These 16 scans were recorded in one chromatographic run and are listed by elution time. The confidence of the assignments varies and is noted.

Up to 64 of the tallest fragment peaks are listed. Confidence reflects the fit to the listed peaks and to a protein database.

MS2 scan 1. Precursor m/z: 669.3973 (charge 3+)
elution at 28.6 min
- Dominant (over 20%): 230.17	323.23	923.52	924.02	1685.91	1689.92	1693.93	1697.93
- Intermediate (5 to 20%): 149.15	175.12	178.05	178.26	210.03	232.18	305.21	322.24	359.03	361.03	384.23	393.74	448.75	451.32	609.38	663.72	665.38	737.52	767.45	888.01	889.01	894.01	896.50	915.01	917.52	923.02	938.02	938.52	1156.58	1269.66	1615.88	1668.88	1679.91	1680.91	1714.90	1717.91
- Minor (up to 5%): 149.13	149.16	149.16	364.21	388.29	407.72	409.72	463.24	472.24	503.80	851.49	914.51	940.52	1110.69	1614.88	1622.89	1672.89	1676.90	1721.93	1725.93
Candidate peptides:
1. (+304.21)-K(+304.21)LMEEC(+57.02)K(+304.21)R, probability 90%
PTMs: a TMTpro tag on the N-terminus, a TMTpro tag on K1, carbamidomethylation on C6 and a TMTpro tag on K7
Chemical formula: C68[13C]21H155N17[15N]6O23S2
Monoisotopic mass: 2005.1634 Da
Mass error: +3.3 ppm
Protein: Vesicle-associated membrane protein-associated protein A (Vapa, Q9WV55)
Species: Mus musculus
Neutral mass: 2005.170 Da
Residues whose order the peaks leave open: M3-E4, C6-K7
Ion assignments:
- y1, 175.12
- intact tag, 305.21
- y3++, 384.23
- y4++, 448.75
- parent-NH3+++, 663.72
- b1, 737.52
- y3, 767.45
- y4, 896.50
- b4, 1110.69
- y6, 1156.58
- y7, 1269.66

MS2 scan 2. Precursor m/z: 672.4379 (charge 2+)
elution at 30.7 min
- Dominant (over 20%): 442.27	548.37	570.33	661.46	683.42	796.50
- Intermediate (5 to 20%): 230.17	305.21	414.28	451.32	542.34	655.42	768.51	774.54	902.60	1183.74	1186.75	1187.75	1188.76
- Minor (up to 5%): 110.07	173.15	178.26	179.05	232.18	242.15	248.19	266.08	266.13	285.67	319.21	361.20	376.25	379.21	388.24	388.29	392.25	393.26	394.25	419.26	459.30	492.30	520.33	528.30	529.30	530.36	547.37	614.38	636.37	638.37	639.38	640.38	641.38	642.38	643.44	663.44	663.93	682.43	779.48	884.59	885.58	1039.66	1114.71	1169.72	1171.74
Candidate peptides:
1. (+304.21)-GLHALPK(+304.21), probability 55%
Neutral mass: 1342.861 Da
Ion assignments:
- immonium H, 110.07
- intact tag, 305.21
- y1, 451.32
- y2-H2O, 530.36
- y2, 548.37
- y3-H2O, 643.44
- a4, 655.42
- y3, 661.46
- parent-NH3++, 663.93
- b4, 683.42
- a5, 768.51
- b5, 796.50

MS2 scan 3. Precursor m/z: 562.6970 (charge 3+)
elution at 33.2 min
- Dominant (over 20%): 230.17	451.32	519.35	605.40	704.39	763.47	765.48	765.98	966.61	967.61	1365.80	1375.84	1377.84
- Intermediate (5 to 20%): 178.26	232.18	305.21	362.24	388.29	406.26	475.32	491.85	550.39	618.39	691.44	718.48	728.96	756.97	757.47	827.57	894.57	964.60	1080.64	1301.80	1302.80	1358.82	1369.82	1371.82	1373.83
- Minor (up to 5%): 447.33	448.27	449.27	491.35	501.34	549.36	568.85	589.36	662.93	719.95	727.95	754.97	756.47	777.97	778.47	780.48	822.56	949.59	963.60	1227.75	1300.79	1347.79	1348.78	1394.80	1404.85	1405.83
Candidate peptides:
1. (+304.21)-GLNDK(+304.21)VK(+304.21), probability 90%
PTMs: a TMTpro tag on the N-terminus, a TMTpro tag on K5 and a TMTpro tag on K7
Chemical formula: C57[13C]21H135N13[15N]6O20
Monoisotopic mass: 1685.0657 Da
Mass error: +2.0 ppm
Protein: Trifunctional enzyme subunit alpha, mitochondrial (Hadha, Q8BMS1)
Species: Mus musculus
Neutral mass: 1685.069 Da
Residues whose order the peaks leave open: none
Ion assignments:
- intact tag, 305.21
- b1, 362.24
- a2, 447.33
- y1, 451.32
- b2, 475.32
- y3++, 491.85
- y4++, 549.36
- y2, 550.39
- b5++, 568.85
- b3, 589.36
- b6++, 618.39
- y6++, 662.93
- b4, 704.39

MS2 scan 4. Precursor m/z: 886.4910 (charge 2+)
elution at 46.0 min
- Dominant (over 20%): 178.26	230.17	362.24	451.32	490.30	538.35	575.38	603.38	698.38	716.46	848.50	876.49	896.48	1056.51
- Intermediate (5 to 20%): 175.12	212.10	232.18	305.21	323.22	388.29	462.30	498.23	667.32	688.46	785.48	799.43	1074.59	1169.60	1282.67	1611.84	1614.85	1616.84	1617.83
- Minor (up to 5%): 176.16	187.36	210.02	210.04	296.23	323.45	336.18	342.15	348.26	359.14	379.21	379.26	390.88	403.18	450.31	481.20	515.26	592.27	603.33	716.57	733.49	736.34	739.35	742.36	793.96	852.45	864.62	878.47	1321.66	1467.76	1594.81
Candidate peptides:
1. (+304.21)-GQLLC(+57.02)PTC(+57.02)SK(+304.21), probability 99%
PTMs: a TMTpro tag on the N-terminus, carbamidomethylation on C5, carbamidomethylation on C8 and a TMTpro tag on K10
Chemical formula: C63[13C]14H132N16[15N]4O22S2
Monoisotopic mass: 1770.9618 Da
Mass error: +3.2 ppm
Protein: LIM and cysteine-rich domains protein 1 (Lmcd1, Q8VEE1)
Species: Mus musculus
Neutral mass: 1770.967 Da
Residues whose order the peaks leave open: none
Ion assignments:
- intact tag, 305.21
- internal C(+57.02)PT, 359.14
- b1, 362.24
- y1, 451.32
- a2, 462.30
- b2, 490.30
- y2, 538.35
- a3, 575.38
- b3, 603.38
- y3, 698.38
- b4, 716.46
- y4, 799.43
- a5, 848.50
- b5, 876.49
- y5-H2O, 878.47
- y5, 896.48
- y6, 1056.51
- b7, 1074.59
- y7, 1169.60
- b9, 1321.66

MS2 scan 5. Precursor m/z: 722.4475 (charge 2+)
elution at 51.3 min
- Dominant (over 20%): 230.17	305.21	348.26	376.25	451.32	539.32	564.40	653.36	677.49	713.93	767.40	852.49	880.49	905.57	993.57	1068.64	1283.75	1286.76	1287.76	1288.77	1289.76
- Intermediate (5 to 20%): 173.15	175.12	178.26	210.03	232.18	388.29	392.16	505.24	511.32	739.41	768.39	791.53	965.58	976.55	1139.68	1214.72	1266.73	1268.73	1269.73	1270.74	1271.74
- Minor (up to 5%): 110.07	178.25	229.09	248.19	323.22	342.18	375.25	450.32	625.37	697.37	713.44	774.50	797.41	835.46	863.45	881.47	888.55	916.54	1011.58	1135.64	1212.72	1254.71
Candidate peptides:
1. (+304.21)-AYNNLIK(+304.21), probability 99%
PTMs: a TMTpro tag on the N-terminus and a TMTpro tag on K7
Chemical formula: C54[13C]14H112N12[15N]4O17
Monoisotopic mass: 1442.8742 Da
Mass error: +4.3 ppm
Protein: Carnitine O-acetyltransferase (Crat, P47934)
Species: Mus musculus
Neutral mass: 1442.880 Da
Residues whose order the peaks leave open: none
Ion assignments:
- internal NN, 229.09
- intact tag, 305.21
- internal NNL, 342.18
- a1, 348.26
- b1, 376.25
- internal YNN, 392.16
- y1, 451.32
- internal YNNL, 505.24
- a2, 511.32
- b2, 539.32
- y2, 564.40
- a3, 625.37
- b3, 653.36
- y3, 677.49
- parent-H2O++, 713.44
- parent-NH3++, 713.93
- a4, 739.41
- b4, 767.40
- y4-NH3, 774.50
- y4, 791.53
- a5, 852.49
- b5-NH3, 863.45
- b5, 880.49
- y5-NH3, 888.55
- y5, 905.57
- a6, 965.58
- b6-NH3, 976.55
- b6, 993.57
- y6, 1068.64

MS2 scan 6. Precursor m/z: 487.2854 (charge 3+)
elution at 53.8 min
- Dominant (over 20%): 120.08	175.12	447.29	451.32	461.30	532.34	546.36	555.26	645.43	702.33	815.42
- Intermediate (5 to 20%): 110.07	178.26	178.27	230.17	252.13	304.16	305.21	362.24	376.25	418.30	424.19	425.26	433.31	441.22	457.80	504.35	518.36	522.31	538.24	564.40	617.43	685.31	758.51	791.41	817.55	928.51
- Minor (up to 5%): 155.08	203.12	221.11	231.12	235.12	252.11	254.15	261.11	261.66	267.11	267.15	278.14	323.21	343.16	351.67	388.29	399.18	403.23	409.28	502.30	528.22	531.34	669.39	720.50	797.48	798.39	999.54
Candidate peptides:
1. (+304.21)-GVALIFNHER, probability 99%
PTMs: a TMTpro tag on the N-terminus
Chemical formula: C60[13C]7H107N17[15N]2O17
Monoisotopic mass: 1458.8268 Da
Mass error: +5.2 ppm
Protein: Caspase-6 (Casp6, O08738)
Species: Mus musculus
Neutral mass: 1458.834 Da
Residues whose order the peaks leave open: none
Ion assignments:
- immonium H, 110.07
- immonium F, 120.08
- y1, 175.12
- y3++, 221.11
- internal NH, 252.11
- internal HE, 267.11
- y4++, 278.14
- y2, 304.16
- intact tag, 305.21
- y5-NH3++, 343.16
- y5++, 351.67
- b1, 362.24
- internal FNH, 399.18
- y3-NH3, 424.19
- a2, 433.31
- y3, 441.22
- b2, 461.30
- a3, 504.35
- internal FNHE, 528.22
- b3, 532.34
- y4-NH3, 538.24
- y4, 555.26
- a4, 617.43
- b4, 645.43
- y5-NH3, 685.31
- y5, 702.33
- b5, 758.51
- y6-NH3, 798.39
- y6, 815.42
- y7, 928.51
- y8, 999.54
Another precursor seems to contribute: (+304.21)-AAVPPGVLK(+304.21) [z=3] - b2 447.29, y1 451.32, b3 546.36, y2 564.40, y4 720.50, b6 797.48, y5 817.55

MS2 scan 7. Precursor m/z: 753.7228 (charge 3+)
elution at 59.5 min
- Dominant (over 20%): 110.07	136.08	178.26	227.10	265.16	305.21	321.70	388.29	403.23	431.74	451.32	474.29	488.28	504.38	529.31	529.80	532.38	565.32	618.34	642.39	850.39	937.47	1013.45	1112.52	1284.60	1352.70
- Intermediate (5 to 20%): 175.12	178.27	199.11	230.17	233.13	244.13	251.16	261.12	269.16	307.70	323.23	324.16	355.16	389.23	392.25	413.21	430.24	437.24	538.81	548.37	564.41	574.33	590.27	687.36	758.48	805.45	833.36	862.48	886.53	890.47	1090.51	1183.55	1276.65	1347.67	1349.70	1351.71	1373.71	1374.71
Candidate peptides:
1. (+304.21)-SHLYGITAVYPYC(+57.02)PTGR, probability 99%
PTMs: a TMTpro tag on the N-terminus and carbamidomethylation on C13
Chemical formula: C97[13C]7H156N24[15N]2O28S
Monoisotopic mass: 2258.1479 Da
Mass error: -0.6 ppm
Neutral mass: 2258.147 Da
Residues whose order the peaks leave open: P11-Y12, P14-G16
Ion assignments:
- immonium H, 110.07
- immonium Y, 136.08
- y1, 175.12
- internal PT, 199.11
- internal YP-CO, 233.13
- internal YP, 261.12
- b2++, 265.16
- intact tag, 305.21
- b3++, 321.70
- b1, 392.25
- b4++, 403.23
- y4-NH3, 413.21
- y4, 430.24
- b5++, 431.74
- b6++, 488.28
- b2, 529.31
- b7-H2O++, 529.80
- b7++, 538.81
- b8-H2O++, 565.32
- b8++, 574.33
- y5, 590.27
- b3, 642.39
- b4, 805.45
- y7-NH3, 833.36
- y7, 850.39
- b5, 862.48
- y8, 1013.45
- y9, 1112.52
- y10, 1183.55
- y11, 1284.60

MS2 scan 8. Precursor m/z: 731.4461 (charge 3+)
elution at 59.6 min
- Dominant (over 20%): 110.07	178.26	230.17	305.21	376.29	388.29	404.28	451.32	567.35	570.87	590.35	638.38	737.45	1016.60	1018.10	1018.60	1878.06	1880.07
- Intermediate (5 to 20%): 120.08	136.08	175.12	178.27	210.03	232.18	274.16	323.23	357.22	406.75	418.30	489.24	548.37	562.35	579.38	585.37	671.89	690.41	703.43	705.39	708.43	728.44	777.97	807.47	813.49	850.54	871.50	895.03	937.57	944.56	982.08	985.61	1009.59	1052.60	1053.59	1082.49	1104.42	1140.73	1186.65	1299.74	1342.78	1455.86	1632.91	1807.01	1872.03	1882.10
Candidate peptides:
1. (+304.21)-VYAVLSDK(+304.21)EQK(+304.21), probability 99%
PTMs: a TMTpro tag on the N-terminus, a TMTpro tag on K8 and a TMTpro tag on K11
Chemical formula: C81[13C]21H169N17[15N]6O28
Monoisotopic mass: 2191.3034 Da
Mass error: +6.0 ppm
Protein: DnaJ homolog subfamily C member 9 (Dnajc9, Q91WN1)
Species: Mus musculus
Neutral mass: 2191.316 Da
Residues whose order the peaks leave open: none
Ion assignments:
- immonium Y, 136.08
- intact tag, 305.21
- a1, 376.29
- b1, 404.28
- y1, 451.32
- y2-NH3, 562.35
- b2, 567.35
- y4++, 570.87
- y2, 579.38
- b3, 638.38
- y6++, 671.89
- y3-H2O, 690.41
- y3, 708.43
- y7++, 728.44
- b4, 737.45
- y8++, 777.97
- b9++, 807.47
- y9++, 813.49
- b5, 850.54
- b10++, 871.50
- y10++, 895.03
- b6, 937.57
- b7, 1052.60
- y4, 1140.73
- y6, 1342.78
- y7, 1455.86

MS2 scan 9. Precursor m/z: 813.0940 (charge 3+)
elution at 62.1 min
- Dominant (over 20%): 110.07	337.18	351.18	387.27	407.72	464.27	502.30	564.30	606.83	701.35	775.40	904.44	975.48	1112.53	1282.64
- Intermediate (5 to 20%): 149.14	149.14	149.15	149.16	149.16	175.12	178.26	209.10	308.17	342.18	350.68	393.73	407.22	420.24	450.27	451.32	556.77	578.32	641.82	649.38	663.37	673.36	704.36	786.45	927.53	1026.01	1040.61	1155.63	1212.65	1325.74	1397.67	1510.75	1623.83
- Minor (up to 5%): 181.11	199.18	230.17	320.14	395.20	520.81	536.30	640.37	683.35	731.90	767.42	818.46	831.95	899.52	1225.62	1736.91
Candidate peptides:
1. (+304.21)-DGSHLIIDGLHAEASDDLVR, probability 99%
PTMs: a TMTpro tag on the N-terminus
Chemical formula: C98[13C]7H170N28[15N]2O36
Monoisotopic mass: 2436.2570 Da
Mass error: +1.3 ppm
Protein: Mitochondrial intermediate peptidase (Mipep, A6H611)
Species: Mus musculus
Neutral mass: 2436.260 Da
Residues whose order the peaks leave open: G2-S3, S15-D16, L18-V19
Ion assignments:
- immonium H, 110.07
- y1, 175.12
- internal HA-CO, 181.11
- internal HA, 209.10
- internal GLH, 308.17
- b4-H2O++, 342.18
- b4++, 351.18
- y3, 387.27
- internal GSHL, 395.20
- b5++, 407.72
- b1, 420.24
- b6++, 464.27
- y4, 502.30
- b7++, 520.81
- a3, 536.30
- y10++, 556.77
- b3, 564.30
- b8++, 578.32
- b9++, 606.83
- y12++, 641.82
- b10++, 663.37
- a4, 673.36
- b4-H2O, 683.35
- b4, 701.35
- y6, 704.36
- b11++, 731.90
- b12++, 767.42
- y7, 775.40
- b13++, 831.95
- a6, 899.52
- y8, 904.44
- b6, 927.53
- y9, 975.48
- b17++, 1026.01
- b7, 1040.61
- y10, 1112.53
- b8, 1155.63
- b9, 1212.65
- y11, 1225.62
- y12, 1282.64
- b10, 1325.74
- y13, 1397.67
- y14, 1510.75
- y15, 1623.83
- y16, 1736.91

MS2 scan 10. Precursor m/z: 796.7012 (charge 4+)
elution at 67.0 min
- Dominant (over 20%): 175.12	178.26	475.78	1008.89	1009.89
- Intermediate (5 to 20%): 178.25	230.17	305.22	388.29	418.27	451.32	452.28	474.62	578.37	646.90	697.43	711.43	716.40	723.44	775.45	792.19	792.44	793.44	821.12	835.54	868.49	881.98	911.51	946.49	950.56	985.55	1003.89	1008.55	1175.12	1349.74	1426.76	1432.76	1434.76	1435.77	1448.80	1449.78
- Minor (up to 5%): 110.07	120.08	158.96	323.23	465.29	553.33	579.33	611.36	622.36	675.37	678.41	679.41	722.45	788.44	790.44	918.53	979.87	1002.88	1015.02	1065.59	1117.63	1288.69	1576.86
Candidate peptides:
1. (+304.21)-FTGIK(+304.21)HEWQVNGLDDIK(+304.21)DR, probability 99%
PTMs: a TMTpro tag on the N-terminus, a TMTpro tag on K5 and a TMTpro tag on K17
Chemical formula: C125[13C]21H230N32[15N]6O40
Monoisotopic mass: 3182.7658 Da
Mass error: +3.1 ppm
Protein: Cofilin-2 (Cfl2, P45591)
Species: Mus musculus
Neutral mass: 3182.776 Da
Residues whose order the peaks leave open: G3-I4, N11-L13, K17-D18
Ion assignments:
- immonium H, 110.07
- immonium F, 120.08
- y1, 175.12
- intact tag, 305.22
- y4++, 418.27
- b1, 452.28
- b7+++, 474.62
- y5++, 475.78
- b2, 553.33
- b5++, 578.37
- b9+++, 579.33
- b6++, 646.90
- y9++, 675.37
- b7++, 711.43
- y10-NH3++, 716.40
- y3, 722.45
- b4, 723.44
- parent-H2O++++, 792.19
- parent-NH3++++, 792.44
- y15+++, 821.12
- y4, 835.54
- b9++, 868.49
- y12++, 881.98
- y18+++, 911.51
- y13++, 946.49
- y5, 950.56
- b18+++, 1003.89
- y14++, 1015.02
- y6, 1065.59
- b14++, 1117.63
- b15++, 1175.12
- y9, 1349.74
- y10, 1448.80
- y11, 1576.86

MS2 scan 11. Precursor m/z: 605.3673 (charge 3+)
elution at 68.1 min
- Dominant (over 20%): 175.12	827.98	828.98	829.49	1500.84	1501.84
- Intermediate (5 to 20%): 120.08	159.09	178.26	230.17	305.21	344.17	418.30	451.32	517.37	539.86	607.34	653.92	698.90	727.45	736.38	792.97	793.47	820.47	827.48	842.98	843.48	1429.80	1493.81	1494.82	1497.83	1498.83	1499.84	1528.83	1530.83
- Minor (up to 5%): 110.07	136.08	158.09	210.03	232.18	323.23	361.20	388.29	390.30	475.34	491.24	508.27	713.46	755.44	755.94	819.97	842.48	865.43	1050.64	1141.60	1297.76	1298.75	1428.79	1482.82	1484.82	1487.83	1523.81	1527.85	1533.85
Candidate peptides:
1. (+304.21)-LVK(+304.21)EEVFWR, probability 99%
PTMs: a TMTpro tag on the N-terminus and a TMTpro tag on K3
Chemical formula: C74[13C]14H138N16[15N]4O20
Monoisotopic mass: 1813.0747 Da
Mass error: +2.9 ppm
Protein: Synapse-associated protein 1 (Syap1, Q9D5V6)
Species: Mus musculus
Neutral mass: 1813.080 Da
Residues whose order the peaks leave open: none
Ion assignments:
- immonium F, 120.08
- y1-NH3, 158.09
- immonium W, 159.09
- y1, 175.12
- intact tag, 305.21
- y2-NH3, 344.17
- y2, 361.20
- a1, 390.30
- b1, 418.30
- b3++, 475.34
- y3-NH3, 491.24
- y3, 508.27
- b2, 517.37
- b4++, 539.86
- y4, 607.34
- b6++, 653.92
- y8++, 698.90
- b7++, 727.45
- y5, 736.38
- y6, 865.43

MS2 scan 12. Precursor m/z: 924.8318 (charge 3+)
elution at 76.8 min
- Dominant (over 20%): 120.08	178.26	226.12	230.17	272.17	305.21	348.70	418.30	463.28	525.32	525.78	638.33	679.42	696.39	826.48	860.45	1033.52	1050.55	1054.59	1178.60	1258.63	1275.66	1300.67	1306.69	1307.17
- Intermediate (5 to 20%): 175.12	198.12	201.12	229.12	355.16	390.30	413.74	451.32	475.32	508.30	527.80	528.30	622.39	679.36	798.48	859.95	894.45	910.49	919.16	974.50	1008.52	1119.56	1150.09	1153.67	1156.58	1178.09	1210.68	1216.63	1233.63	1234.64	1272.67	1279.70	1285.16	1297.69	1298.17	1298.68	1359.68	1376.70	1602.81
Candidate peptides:
1. (+304.21)-LGFGFVEVGSVTPQPQEGNPRPR, probability 99%
PTMs: a TMTpro tag on the N-terminus
Chemical formula: C118[13C]7H195N33[15N]2O36
Monoisotopic mass: 2771.4680 Da
Mass error: +2.0 ppm
Protein: Dihydroorotate dehydrogenase (quinone), mitochondrial (Dhodh, O35435)
Species: Mus musculus
Neutral mass: 2771.474 Da
Residues whose order the peaks leave open: V6-E7, V8-G9, S10-V11, P15-E17, G18-N19, P20-R21
Ion assignments:
- immonium F, 120.08
- y1, 175.12
- internal PQ-CO, 198.12
- internal VT, 201.12
- internal PQ, 226.12
- internal VE, 229.12
- y2, 272.17
- intact tag, 305.21
- y6++, 348.70
- internal PQE, 355.16
- a1, 390.30
- b1, 418.30
- b2, 475.32
- y4-NH3, 508.30
- y4, 525.32
- y9++, 525.78
- b3, 622.39
- y11++, 638.33
- y6-NH3, 679.36
- b4, 679.42
- y6, 696.39
- a5, 798.48
- b5, 826.48
- y16++, 859.95
- y16++ isotope, 860.45
- parent-NH3+++, 919.16
- y9-NH3, 1033.52
- y9, 1050.55
- b7, 1054.59
- y22++, 1178.09
- y10, 1178.60
- b9, 1210.68
- y11-NH3, 1258.63
- y11, 1275.66
- b10-H2O, 1279.70
- y12-NH3, 1359.68
- y12, 1376.70
- y15-NH3, 1602.81

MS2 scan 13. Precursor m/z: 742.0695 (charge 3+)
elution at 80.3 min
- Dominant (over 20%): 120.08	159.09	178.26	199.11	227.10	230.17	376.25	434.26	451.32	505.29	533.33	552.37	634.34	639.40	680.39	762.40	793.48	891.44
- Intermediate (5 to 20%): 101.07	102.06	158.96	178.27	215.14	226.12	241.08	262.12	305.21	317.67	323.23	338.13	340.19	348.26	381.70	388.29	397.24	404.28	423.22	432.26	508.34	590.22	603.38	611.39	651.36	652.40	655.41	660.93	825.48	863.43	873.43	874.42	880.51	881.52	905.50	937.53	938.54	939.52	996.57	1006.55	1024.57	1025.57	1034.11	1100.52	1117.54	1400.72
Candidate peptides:
1. (+304.21)-EVFISGSFNNWSTK(+304.21), probability 99%
PTMs: a TMTpro tag on the N-terminus and a TMTpro tag on K14
Chemical formula: C90[13C]14H156N20[15N]4O29
Monoisotopic mass: 2223.1821 Da
Mass error: +2.0 ppm
Protein: 5'-AMP-activated protein kinase subunit beta-2 (Prkab2, Q6PAM0)
Species: Mus musculus
Neutral mass: 2223.187 Da
Residues whose order the peaks leave open: F8-N9
Ion assignments:
- immonium E, 102.06
- immonium F, 120.08
- immonium W, 159.09
- internal FN, 262.12
- intact tag, 305.21
- b1, 434.26
- y1, 451.32
- b2, 533.33
- y2, 552.37
- y3, 639.40
- a3, 652.40
- b3, 680.39
- b4, 793.48
- y4, 825.48
- b5, 880.51
- b5 isotope, 881.52
- b6, 937.53
- b6 isotope, 938.54
- y5, 939.52
- a7, 996.57
- b7-H2O, 1006.55
- b7, 1024.57

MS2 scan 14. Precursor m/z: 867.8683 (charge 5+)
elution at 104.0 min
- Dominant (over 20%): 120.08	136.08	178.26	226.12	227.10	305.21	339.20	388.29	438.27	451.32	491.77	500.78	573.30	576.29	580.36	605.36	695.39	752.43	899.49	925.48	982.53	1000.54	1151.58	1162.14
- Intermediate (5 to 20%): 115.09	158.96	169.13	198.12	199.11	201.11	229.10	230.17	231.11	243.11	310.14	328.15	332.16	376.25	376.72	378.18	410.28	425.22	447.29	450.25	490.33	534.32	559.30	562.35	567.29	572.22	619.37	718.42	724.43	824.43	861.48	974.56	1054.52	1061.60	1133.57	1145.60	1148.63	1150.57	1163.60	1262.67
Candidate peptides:
1. (+304.21)-AASAFFTYVSLNQEGK(+304.21)PMPVPQLVPETEDEK(+304.21), probability 99%
PTMs: a TMTpro tag on the N-terminus, a TMTpro tag on K16 and a TMTpro tag on K31
Chemical formula: C178[13C]21H311N39[15N]6O59S
Monoisotopic mass: 4334.2966 Da
Mass error: +2.0 ppm
Protein: Cytosolic acyl coenzyme A thioester hydrolase (Acot7, Q91V12)
Species: Mus musculus
Neutral mass: 4334.305 Da
Residues whose order the peaks leave open: S10-K16, P17-V24
Ion assignments:
- immonium F, 120.08
- immonium Y, 136.08
- internal PQ-CO, 198.12
- internal PE-CO, 199.11
- internal PM-CO, 201.11
- internal PQ, 226.12
- internal PE, 227.10
- internal PM, 229.10
- internal NQ, 243.11
- intact tag, 305.21
- internal PET-H2O, 310.14
- internal PET, 328.15
- internal PQL, 339.20
- b1, 376.25
- internal PMPV, 425.22
- internal VPQL, 438.27
- b2, 447.29
- y1, 451.32
- internal GK(+304.21), 490.33
- b3, 534.32
- y2-H2O, 562.35
- y7-H2O++, 567.29
- internal PETED, 572.22
- y7++, 576.29
- y2, 580.36
- b4, 605.36
- internal EGK(+304.21), 619.37
- y3, 695.39
- internal GK(+304.21)PM, 718.42
- a5, 724.43
- b5, 752.43
- y4, 824.43
- b6, 899.49
- y5, 925.48
- b7-H2O, 982.53
- b7, 1000.54
- y6, 1054.52
- y7-H2O, 1133.57
- b8-H2O, 1145.60
- y7, 1151.58
- b16++, 1162.14
- b8, 1163.60
- b9, 1262.67

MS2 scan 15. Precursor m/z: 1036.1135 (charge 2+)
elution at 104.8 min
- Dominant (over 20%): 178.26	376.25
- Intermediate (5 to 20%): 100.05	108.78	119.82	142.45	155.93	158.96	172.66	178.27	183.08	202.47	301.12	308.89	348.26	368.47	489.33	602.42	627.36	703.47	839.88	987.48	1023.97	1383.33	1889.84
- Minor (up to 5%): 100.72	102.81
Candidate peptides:
1. (+304.21)-AILTTIGVLEEPLGNAR, probability 90%
PTMs: a TMTpro tag on the N-terminus
Chemical formula: C86[13C]7H160N22[15N]2O28
Monoisotopic mass: 2070.2009 Da
Mass error: +5.6 ppm
Protein: Serine/threonine-protein phosphatase 6 regulatory subunit 2 (Ppp6r2, Q8R3Q2)
Species: Mus musculus
Neutral mass: 2070.212 Da
Residues whose order the peaks leave open: T5-E11, P12-R17
Ion assignments:
- a1, 348.26
- b1, 376.25
- b2, 489.33
- b3, 602.42
- y6, 627.36
- b4, 703.47

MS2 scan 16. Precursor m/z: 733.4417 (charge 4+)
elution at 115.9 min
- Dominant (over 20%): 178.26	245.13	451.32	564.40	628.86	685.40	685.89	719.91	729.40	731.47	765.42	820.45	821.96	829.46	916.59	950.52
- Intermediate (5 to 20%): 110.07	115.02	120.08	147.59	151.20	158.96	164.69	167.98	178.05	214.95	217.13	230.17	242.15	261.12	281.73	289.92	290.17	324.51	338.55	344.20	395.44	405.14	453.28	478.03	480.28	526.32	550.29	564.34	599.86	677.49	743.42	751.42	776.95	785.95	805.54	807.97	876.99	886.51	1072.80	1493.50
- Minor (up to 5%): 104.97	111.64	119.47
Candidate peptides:
1. (+304.21)-ANK(+304.21)EFGDSLSLEILQIIK(+304.21), probability 99%
PTMs: a TMTpro tag on the N-terminus, a TMTpro tag on K3 and a TMTpro tag on K18
Chemical formula: C115[13C]21H227N25[15N]6O38
Monoisotopic mass: 2929.7310 Da
Mass error: +2.3 ppm
Protein: Signal recognition particle subunit SRP68 (Srp68, Q8BMA6)
Species: Mus musculus
Neutral mass: 2929.738 Da
Residues whose order the peaks leave open: A1-E4, G6-D7, L11-E12
Ion assignments:
- immonium F, 120.08
- y1, 451.32
- b4++, 526.32
- y2, 564.40
- b5++, 599.86
- y3, 677.49
- b7++, 685.89
- b8++, 729.40
- b9++, 785.95
- y4, 805.54
- b10-H2O++, 820.45
- b10++, 829.46
- b11-H2O++, 876.99
- b12++, 950.52

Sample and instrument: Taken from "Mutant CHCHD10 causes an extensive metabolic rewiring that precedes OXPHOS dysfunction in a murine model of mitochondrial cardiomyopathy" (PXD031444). In terms of species, the sample is from Mus musculus. Sample conditions: material: heart. Cleaved with trypsin. Instrument and fragmentation method: Orbitrap Fusion Lumos, HCD.